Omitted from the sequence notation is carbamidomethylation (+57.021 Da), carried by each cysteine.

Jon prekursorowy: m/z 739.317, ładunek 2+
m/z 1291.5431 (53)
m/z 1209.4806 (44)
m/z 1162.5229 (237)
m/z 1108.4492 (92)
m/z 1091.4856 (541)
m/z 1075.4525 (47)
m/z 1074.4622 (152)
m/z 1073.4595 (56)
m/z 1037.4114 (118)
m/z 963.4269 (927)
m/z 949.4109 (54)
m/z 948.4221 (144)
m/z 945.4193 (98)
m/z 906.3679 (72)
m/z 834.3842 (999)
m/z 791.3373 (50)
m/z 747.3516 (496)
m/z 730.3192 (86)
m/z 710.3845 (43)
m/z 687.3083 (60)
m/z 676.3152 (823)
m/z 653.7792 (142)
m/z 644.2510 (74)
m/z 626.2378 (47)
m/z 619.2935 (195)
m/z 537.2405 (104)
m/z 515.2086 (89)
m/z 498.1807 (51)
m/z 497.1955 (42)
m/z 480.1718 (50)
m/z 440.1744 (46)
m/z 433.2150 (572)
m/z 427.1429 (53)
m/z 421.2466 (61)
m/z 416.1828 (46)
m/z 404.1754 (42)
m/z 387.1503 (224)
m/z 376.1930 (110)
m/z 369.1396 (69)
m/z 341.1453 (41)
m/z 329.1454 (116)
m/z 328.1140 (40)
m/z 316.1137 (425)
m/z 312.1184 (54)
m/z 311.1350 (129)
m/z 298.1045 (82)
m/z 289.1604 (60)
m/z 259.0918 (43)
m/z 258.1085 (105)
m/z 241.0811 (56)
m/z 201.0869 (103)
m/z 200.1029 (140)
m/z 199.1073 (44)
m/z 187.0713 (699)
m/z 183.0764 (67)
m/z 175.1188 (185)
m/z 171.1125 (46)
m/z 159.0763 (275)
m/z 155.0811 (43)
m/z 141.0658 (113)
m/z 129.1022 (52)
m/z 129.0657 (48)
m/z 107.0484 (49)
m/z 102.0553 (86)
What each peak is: 834.3842 [y8]; 963.4269 [y9]; 676.3152 [y6]; 187.0713 [b2]; 433.2150 [y4]; 1091.4856 [y10]; 747.3516 [y7]; 316.1137 [b3]; 159.0763 [a2]; 1162.5229 [y11]; 387.1503 [b4]; 619.2935 [y5]; 175.1188 [y1]; 1074.4622 [y10-NH3]; 200.1029 [internal-AQ]; 311.1350 [internal-EAQ-H2O]; 329.1454 [internal-EAQ]; 376.1930 [y3]; 258.1085 [internal-QE]; 537.2405 [y10-H2O++]; 201.0869 [internal-EA]; 945.4193 [y9-H2O]; 515.2086 [b5]; 730.3192 [prec-H2O++]; 102.0553 [Imm-E]; 298.1045 [b3-H2O]; 644.2510 [b6]; 369.1396 [b4-H2O]; 183.0764 [internal-EA-H2O]; 289.1604 [y2]; 241.0811 [internal-EE-H2O]; 498.1807 [b5-NH3]; 129.0657 [internal-AG]; 626.2378 [b6-H2O]; 259.0918 [internal-EE]; 497.1955 [b5-H2O]
Match: GEEAQESAGWGSNR, 99%
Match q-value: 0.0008; Precursor neutral mass: 1476.619 Da

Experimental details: Enzyme used for proteolysis: trypsin. The instrument was Q Exactive, and the fragmentation method was HCD.